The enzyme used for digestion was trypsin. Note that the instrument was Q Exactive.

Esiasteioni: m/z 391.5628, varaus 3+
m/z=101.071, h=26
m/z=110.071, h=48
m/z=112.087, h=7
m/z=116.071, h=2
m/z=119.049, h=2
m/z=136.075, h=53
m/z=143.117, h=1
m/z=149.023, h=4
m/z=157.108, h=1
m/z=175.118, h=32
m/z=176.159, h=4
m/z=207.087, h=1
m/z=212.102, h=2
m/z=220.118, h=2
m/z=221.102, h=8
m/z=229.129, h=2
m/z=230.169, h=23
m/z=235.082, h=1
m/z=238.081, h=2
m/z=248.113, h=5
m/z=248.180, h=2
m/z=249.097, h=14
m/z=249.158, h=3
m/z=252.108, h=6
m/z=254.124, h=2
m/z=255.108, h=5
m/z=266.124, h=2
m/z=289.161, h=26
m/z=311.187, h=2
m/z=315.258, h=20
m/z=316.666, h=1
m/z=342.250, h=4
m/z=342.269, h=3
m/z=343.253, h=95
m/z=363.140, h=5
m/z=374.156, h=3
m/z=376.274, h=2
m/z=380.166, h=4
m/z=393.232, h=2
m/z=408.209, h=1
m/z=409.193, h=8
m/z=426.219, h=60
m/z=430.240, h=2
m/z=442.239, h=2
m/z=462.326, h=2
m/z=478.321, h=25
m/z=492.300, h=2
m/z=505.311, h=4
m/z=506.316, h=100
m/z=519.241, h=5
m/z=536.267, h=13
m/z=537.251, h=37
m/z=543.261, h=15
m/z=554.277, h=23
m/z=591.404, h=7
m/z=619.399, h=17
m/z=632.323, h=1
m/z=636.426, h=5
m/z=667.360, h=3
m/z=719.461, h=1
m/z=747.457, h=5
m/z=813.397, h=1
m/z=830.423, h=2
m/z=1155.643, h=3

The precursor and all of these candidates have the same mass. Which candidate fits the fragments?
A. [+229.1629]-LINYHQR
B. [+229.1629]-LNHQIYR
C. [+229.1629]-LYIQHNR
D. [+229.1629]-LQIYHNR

C; [+229.1629]-LYIQHNR. The matched b and y ions number 3 for A, 3 for B, 10 for C and 6 for D.

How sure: very high
Peak identities: 175.118 y1; 289.161 y2; 426.219 y3; 554.277 y4; 667.360 y5; 830.423 y6; 343.253 b1; 506.316 b2; 619.399 b3; 747.457 b4; 157.108 y1-H2O; 408.209 y3-H2O; 409.193 y3-NH3; 536.267 y4-H2O; 537.251 y4-NH3; 813.397 y6-NH3; 315.258 a1; 478.321 a2; 591.404 a3; 719.461 a4; 252.108 int(HN); 266.124 int(QH); 380.166 int(QHN); 101.071 immonium Q; 110.071 immonium H; 112.087 immonium R-NH3; 136.075 immonium Y; 230.169 tag ion